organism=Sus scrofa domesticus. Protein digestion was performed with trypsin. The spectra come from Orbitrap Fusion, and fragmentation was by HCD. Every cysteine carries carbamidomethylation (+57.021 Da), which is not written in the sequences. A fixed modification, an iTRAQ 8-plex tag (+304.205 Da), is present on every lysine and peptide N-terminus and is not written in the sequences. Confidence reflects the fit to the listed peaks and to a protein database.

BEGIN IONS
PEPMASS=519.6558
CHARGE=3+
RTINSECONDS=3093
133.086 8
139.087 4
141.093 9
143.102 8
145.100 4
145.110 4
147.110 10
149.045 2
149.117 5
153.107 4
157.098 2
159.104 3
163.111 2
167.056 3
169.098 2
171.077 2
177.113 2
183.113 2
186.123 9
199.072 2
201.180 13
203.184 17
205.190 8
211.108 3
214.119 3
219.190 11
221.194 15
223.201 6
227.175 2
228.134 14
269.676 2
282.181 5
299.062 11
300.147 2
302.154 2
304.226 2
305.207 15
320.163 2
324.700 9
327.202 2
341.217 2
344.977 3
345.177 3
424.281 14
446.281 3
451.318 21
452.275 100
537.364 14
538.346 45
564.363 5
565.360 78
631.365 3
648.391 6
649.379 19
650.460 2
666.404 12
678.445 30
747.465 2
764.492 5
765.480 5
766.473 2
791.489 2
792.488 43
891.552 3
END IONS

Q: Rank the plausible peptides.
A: FILNVQSK
P(correct): 0.99

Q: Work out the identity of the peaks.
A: NV-CO internal = 186.123, NV internal = 214.119, IL internal = 227.175, LN internal = 228.134, y2²⁺ = 269.676, y3-H2O²⁺ = 324.700, LNV internal = 327.202, ILN internal = 341.217, a1 = 424.281, y1 = 451.318, b1 = 452.275, a2 = 537.364, y2 = 538.346, b2 = 565.360, y3-H2O = 648.391, y3-NH3 = 649.379, y3 = 666.404, b3 = 678.445, y4-H2O = 747.465, a4 = 764.492, y4 = 765.480, b4 = 792.488, b5 = 891.552

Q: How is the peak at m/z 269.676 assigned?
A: The ion y2²⁺ gives the peak at m/z 269.676; it corresponds to the last 2 residues (SK), charge 2+.

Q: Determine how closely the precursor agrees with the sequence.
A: The calculated value is m/z 519.6589, and the resulting error is -5.9 ppm.

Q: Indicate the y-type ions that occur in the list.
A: y1, y2, y3 and y4.